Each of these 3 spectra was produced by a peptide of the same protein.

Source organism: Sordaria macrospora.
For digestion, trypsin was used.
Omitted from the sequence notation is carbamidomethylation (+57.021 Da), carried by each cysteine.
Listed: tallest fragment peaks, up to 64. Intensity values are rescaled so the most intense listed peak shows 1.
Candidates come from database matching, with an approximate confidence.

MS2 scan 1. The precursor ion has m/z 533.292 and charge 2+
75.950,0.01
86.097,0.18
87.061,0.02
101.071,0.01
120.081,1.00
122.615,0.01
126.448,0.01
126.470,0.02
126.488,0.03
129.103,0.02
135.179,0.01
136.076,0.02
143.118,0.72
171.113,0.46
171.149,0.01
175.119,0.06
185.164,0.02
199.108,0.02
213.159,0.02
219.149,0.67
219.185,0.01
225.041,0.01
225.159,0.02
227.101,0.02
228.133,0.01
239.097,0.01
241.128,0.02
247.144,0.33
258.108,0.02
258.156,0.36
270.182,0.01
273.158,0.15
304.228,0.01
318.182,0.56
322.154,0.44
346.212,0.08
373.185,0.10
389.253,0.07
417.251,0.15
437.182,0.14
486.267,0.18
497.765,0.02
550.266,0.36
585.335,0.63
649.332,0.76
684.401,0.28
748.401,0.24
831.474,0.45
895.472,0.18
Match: AVFVVLDM[+15.9949]R - 99%
Marked peaks:
75.950,0.01 "n/a"
86.097,0.18 "imm. L/I"
87.061,0.02 "n/a"
101.071,0.01 "n/a"
120.081,1.00 "imm. F"
122.615,0.01 "n/a"
126.448,0.01 "n/a"
126.470,0.02 "n/a"
126.488,0.03 "n/a"
129.103,0.02 "n/a"
135.179,0.01 "n/a"
136.076,0.02 "n/a"
143.118,0.72 "a2"
171.113,0.46 "b2"
171.149,0.01 "n/a"
175.119,0.06 "y1"
185.164,0.02 "VL-CO internal"
199.108,0.02 "n/a"
213.159,0.02 "VL internal"
219.149,0.67 "VF-CO internal"
219.185,0.01 "n/a"
225.041,0.01 "n/a"
225.159,0.02 "n/a"
227.101,0.02 "n/a"
228.133,0.01 "n/a"
239.097,0.01 "n/a"
241.128,0.02 "n/a"
247.144,0.33 "VF internal"
258.108,0.02 "n/a"
258.156,0.36 "y2-CH4SO"
270.182,0.01 "n/a"
273.158,0.15 "n/a"
304.228,0.01 "n/a"
318.182,0.56 "b3"
322.154,0.44 "y2"
346.212,0.08 "VFV internal"
373.185,0.10 "y3-CH4SO"
389.253,0.07 "a4"
417.251,0.15 "b4"
437.182,0.14 "y3"
486.267,0.18 "y4-CH4SO"
497.765,0.02 "n/a"
550.266,0.36 "y4"
585.335,0.63 "y5-CH4SO"
649.332,0.76 "y5"
684.401,0.28 "y6-CH4SO"
748.401,0.24 "y6"
831.474,0.45 "y7-CH4SO"
895.472,0.18 "y7"

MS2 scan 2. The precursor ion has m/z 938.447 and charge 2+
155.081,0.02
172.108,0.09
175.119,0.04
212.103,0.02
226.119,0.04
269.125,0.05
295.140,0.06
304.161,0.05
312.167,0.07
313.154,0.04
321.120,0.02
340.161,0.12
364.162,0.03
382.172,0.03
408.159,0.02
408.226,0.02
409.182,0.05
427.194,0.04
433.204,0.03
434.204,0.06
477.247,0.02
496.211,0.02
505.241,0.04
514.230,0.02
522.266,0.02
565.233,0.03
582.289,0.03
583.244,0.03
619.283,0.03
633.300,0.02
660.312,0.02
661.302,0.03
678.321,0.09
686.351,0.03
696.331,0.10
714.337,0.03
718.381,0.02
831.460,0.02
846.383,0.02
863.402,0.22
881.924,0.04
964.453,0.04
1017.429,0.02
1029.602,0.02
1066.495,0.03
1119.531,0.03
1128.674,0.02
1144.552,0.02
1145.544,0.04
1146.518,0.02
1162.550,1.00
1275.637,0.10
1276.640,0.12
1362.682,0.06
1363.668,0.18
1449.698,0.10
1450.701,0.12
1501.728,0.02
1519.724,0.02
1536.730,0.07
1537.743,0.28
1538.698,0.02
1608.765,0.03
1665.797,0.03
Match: GGPGASSSLPTTPFWEER - 99%
Marked peaks:
155.081,0.02 "GP internal"
172.108,0.09 "n/a"
175.119,0.04 "y1"
212.103,0.02 "b3"
226.119,0.04 "PGA internal"
269.125,0.05 "b4"
295.140,0.06 "n/a"
304.161,0.05 "y2"
312.167,0.07 "a5"
313.154,0.04 "n/a"
321.120,0.02 "n/a"
340.161,0.12 "b5"
364.162,0.03 "n/a"
382.172,0.03 "n/a"
408.159,0.02 "n/a"
408.226,0.02 "n/a"
409.182,0.05 "b6-H2O"
427.194,0.04 "b6"
433.204,0.03 "y3"
434.204,0.06 "n/a"
477.247,0.02 "n/a"
496.211,0.02 "b7-H2O"
505.241,0.04 "n/a"
514.230,0.02 "b7"
522.266,0.02 "n/a"
565.233,0.03 "n/a"
582.289,0.03 "n/a"
583.244,0.03 "b8-H2O"
619.283,0.03 "y4"
633.300,0.02 "n/a"
660.312,0.02 "n/a"
661.302,0.03 "n/a"
678.321,0.09 "n/a"
686.351,0.03 "a9"
696.331,0.10 "b9-H2O"
714.337,0.03 "b9"
718.381,0.02 "n/a"
831.460,0.02 "n/a"
846.383,0.02 "y6-NH3"
863.402,0.22 "y6"
881.924,0.04 "n/a"
964.453,0.04 "y7"
1017.429,0.02 "n/a"
1029.602,0.02 "n/a"
1066.495,0.03 "n/a"
1119.531,0.03 "n/a"
1128.674,0.02 "n/a"
1144.552,0.02 "y9-H2O"
1145.544,0.04 "n/a"
1146.518,0.02 "n/a"
1162.550,1.00 "y9"
1275.637,0.10 "y10"
1276.640,0.12 "y10 M+1"
1362.682,0.06 "n/a"
1363.668,0.18 "n/a"
1449.698,0.10 "y12"
1450.701,0.12 "y12 M+1"
1501.728,0.02 "n/a"
1519.724,0.02 "n/a"
1536.730,0.07 "y13"
1537.743,0.28 "n/a"
1538.698,0.02 "n/a"
1608.765,0.03 "n/a"
1665.797,0.03 "n/a"

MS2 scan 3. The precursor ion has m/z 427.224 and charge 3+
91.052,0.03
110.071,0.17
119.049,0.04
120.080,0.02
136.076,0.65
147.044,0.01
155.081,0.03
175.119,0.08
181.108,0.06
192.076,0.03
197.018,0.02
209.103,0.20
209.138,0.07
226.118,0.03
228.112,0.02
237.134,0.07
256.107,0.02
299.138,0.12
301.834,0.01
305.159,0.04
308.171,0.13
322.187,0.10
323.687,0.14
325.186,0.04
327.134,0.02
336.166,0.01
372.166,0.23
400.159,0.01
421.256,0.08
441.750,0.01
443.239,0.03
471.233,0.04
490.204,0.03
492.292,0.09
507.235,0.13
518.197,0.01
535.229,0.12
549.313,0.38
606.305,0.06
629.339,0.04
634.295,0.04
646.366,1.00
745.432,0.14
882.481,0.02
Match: YYAHVPGAVFR - 99%
Marked peaks:
91.052,0.03 "n/a"
110.071,0.17 "imm. H"
119.049,0.04 "n/a"
120.080,0.02 "imm. F"
136.076,0.65 "imm. Y"
147.044,0.01 "n/a"
155.081,0.03 "PG internal"
175.119,0.08 "y1"
181.108,0.06 "AH-CO internal"
192.076,0.03 "n/a"
197.018,0.02 "n/a"
209.103,0.20 "AH internal"
209.138,0.07 "HV-CO internal"
226.118,0.03 "PGA internal"
228.112,0.02 "n/a"
237.134,0.07 "HV internal"
256.107,0.02 "n/a"
299.138,0.12 "a2"
301.834,0.01 "n/a"
305.159,0.04 "y2-NH3"
308.171,0.13 "AHV internal"
322.187,0.10 "y2"
323.687,0.14 "y6++"
325.186,0.04 "VPGA internal"
327.134,0.02 "b2"
336.166,0.01 "n/a"
372.166,0.23 "YAH internal"
400.159,0.01 "n/a"
421.256,0.08 "y3"
441.750,0.01 "y8++"
443.239,0.03 "n/a"
471.233,0.04 "YAHV internal"
490.204,0.03 "n/a"
492.292,0.09 "y4"
507.235,0.13 "a4"
518.197,0.01 "n/a"
535.229,0.12 "b4"
549.313,0.38 "y5"
606.305,0.06 "a5"
629.339,0.04 "y6-NH3"
634.295,0.04 "b5"
646.366,1.00 "y6"
745.432,0.14 "y7"
882.481,0.02 "n/a"

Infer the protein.
Peptidase A1 domain-containing protein (SMACR_08186, A0A8S8ZKI9).

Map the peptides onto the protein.
GGPGASSSLPTTPFWEER (100-117), YYAHVPGAVFR (400-410), AVFVVLDMR (559-567).

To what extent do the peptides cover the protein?
covered=38; length=577 residues; coverage=7%